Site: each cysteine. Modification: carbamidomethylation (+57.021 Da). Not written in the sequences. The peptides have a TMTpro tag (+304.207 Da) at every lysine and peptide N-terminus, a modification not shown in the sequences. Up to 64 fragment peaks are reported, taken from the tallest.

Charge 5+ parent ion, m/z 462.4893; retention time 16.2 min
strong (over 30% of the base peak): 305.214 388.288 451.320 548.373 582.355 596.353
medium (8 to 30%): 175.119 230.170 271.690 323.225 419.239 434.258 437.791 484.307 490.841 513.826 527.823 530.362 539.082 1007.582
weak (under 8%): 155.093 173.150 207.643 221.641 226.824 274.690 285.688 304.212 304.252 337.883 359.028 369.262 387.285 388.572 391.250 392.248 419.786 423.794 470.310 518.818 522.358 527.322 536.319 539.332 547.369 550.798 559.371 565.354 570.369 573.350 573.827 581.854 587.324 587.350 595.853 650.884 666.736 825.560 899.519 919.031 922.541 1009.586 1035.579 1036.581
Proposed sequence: KTESHHKPK (99%)
Molecular formula: C79[13C]28H178N20[15N]8O26
Calculated mass: 2307.4169 Da
Explained intensity: 47%
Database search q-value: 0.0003
Precursor neutral mass: 2307.410 Da
Residues the ladder does not order: none
Annotated peaks: y2++ 274.690, whole tag 305.214, b1++ 369.262, b2++ 419.786, y1 451.320, b3++ 484.307, y3++ 490.841, b4-H2O++ 518.818, b4++ 527.823, y2-H2O 530.362, y2 548.373, y4++ 559.371, b5-H2O++ 587.350, b5++ 596.353

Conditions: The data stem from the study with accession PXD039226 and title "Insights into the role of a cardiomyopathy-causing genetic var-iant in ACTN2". The sample material stems from Mus musculus. Sample conditions: strain: C57BL/6J; material: embryonic heart ventricle; time: embryonic day 15.5; multiplexed genotypes: wild type and homozygous Actn2 p.Met228Thr (6 each). The proteins were cleaved with trypsin. Instrument = Q Exactive HF.